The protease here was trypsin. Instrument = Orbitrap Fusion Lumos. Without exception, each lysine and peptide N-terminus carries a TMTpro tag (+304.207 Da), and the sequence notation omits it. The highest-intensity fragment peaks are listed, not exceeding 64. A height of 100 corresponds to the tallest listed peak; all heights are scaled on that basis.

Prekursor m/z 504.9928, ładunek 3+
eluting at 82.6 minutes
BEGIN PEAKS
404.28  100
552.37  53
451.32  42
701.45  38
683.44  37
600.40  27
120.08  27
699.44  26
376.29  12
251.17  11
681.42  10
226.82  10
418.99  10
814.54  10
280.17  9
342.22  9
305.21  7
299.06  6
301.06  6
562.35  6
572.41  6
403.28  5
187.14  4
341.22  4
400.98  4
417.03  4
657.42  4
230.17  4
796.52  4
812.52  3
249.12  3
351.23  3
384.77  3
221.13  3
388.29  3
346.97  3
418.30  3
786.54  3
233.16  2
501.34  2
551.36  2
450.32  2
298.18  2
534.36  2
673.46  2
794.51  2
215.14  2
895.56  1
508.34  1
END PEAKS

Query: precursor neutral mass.
Evaluating 3 × (m/z − 1.00728) gives 1511.957 Da.

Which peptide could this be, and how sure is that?
VPVTLFTK
How sure: 99%

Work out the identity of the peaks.
404.28: b1, 552.37: y2, 451.32: y1, 701.45: b4, 683.44: b4-H2O, 600.40: b3, 120.08: imm(F), 699.44: y3, 376.29: a1, 681.42: y3-H2O, 814.54: b5, 280.17: internal PVT-H2O, 305.21: intact tag, 572.41: a3, 187.14: internal TL-CO, 341.22: y3-H2O^2, 796.52: b5-H2O, 812.52: y4, 249.12: internal FT, 221.13: internal FT-CO, 786.54: a5, 501.34: b2, 298.18: internal PVT, 534.36: y2-H2O, 673.46: a4, 794.51: y4-H2O, 215.14: internal TL, 895.56: y5-H2O

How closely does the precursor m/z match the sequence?
Calc. m/z 504.9930, error -0.4 ppm.

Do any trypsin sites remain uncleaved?
Count: 0.

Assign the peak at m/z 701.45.
m/z 701.45 is identified as b4, representing the first 4 residues (VPVT), charge 1+.